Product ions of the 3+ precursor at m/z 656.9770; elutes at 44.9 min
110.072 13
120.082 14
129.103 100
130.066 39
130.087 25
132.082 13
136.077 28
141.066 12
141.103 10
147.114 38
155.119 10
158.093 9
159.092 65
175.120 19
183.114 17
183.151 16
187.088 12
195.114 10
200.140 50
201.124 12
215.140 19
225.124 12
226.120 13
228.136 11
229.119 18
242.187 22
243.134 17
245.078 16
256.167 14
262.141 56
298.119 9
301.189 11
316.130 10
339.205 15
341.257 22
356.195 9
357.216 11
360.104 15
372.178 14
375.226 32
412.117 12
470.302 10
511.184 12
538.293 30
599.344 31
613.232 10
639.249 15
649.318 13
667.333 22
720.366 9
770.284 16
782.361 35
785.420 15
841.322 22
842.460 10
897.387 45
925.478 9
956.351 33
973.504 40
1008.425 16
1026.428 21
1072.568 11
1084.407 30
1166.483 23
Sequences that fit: {"KVELEWGTEDDEYLDK": "99%"}
PTMs: none | Formula: C87H129N19O33 | Cleavages seen: 12 of 15 | Source protein: Histone deacetylase 11 (HDAC11, Q96DB2)
Fragment matches:
y(1)-H2O: 129.10
y(1)-NH3: 130.09
imm. Y: 136.08
y(1): 147.11
imm. W: 159.09
int VE-CO: 201.12
int EL-CO: 215.14
int EL-H2O: 225.12
int VE: 229.12
int EL: 243.13
int ED: 245.08
y(2): 262.14
int EW-H2O: 298.12
int EW: 316.13
b(3)-H2O: 339.21
b(3): 357.22
int EDD: 360.10
int ELE: 372.18
y(3): 375.23
b(4): 470.30
y(4): 538.29
b(5): 599.34
y(5)-H2O: 649.32
y(5): 667.33
y(6): 782.36
b(6): 785.42
y(7): 897.39
b(8)-H2O: 925.48
y(8)-H2O: 1008.43
y(8): 1026.43
y(10)-H2O: 1166.48

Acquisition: The sample under study is from Homo sapiens. The protein sample was treated with trypsin for digestion. Dissociation method: HCD.